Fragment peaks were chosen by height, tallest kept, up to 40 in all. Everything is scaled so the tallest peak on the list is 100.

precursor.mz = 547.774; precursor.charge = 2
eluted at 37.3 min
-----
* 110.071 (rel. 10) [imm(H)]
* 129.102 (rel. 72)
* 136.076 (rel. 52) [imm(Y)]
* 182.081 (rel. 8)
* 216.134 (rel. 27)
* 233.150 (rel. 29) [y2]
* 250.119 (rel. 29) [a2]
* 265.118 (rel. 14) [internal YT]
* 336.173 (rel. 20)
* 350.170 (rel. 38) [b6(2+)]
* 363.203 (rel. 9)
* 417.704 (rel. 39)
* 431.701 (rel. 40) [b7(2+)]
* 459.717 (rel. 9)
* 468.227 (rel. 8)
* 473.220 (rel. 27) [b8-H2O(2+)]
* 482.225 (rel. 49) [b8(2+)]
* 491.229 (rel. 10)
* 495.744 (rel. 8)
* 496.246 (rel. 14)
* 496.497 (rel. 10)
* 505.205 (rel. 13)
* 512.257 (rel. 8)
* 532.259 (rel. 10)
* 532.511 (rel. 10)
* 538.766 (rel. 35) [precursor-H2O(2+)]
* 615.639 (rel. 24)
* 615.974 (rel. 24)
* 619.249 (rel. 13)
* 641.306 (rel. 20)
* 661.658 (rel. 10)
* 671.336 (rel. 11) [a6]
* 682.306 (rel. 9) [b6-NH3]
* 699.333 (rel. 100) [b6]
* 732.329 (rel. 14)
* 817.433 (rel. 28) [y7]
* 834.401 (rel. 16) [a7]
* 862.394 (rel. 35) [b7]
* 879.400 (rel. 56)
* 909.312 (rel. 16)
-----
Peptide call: NYARGHYTI, almost certain, 99%
Theoretical neutral mass: 1093.5305 Da
Backbone bonds with an ion: 4 of 8
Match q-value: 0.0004

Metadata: The sample comes from Homo sapiens. Conditions of this sample: extract: HLA-I bound peptides (immunoprecipitation). The samples were not digested with a protease. The instrument in this experiment was Orbitrap Fusion Lumos; ions were fragmented by HCD.